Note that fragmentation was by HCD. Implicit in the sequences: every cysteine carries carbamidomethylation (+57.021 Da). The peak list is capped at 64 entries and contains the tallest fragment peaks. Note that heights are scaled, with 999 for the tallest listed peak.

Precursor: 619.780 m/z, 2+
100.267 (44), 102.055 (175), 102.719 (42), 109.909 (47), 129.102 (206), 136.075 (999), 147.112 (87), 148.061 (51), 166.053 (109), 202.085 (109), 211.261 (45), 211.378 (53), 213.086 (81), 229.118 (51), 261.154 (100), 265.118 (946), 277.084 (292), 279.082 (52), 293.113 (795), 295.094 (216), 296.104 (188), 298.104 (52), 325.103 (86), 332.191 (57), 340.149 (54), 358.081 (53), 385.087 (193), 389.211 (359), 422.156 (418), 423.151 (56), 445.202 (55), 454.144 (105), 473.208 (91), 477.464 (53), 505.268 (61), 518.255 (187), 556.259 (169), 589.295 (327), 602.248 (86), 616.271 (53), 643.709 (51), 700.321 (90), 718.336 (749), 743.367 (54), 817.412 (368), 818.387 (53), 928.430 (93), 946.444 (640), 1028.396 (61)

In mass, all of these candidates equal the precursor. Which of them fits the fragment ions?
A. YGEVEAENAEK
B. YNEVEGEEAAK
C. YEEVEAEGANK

Select C (YEEVEAEGANK). In terms of matched b and y ions, the counts are 1 for A, 1 for B and 11 for C.

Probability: 0.99
Fragment assignments: [(136.075, "immonium Y"), (265.118, "a2"), (293.113, "b2"), (718.336, "y7"), (946.444, "y9"), (422.156, "b3"), (817.412, "y8"), (389.211, "y4"), (589.295, "y6"), (129.102, "y1-H2O"), (518.255, "y5"), (102.055, "immonium E"), (261.154, "y2"), (928.430, "y9-H2O"), (700.321, "y7-H2O"), (147.112, "y1"), (332.191, "y3"), (229.118, "int EV")]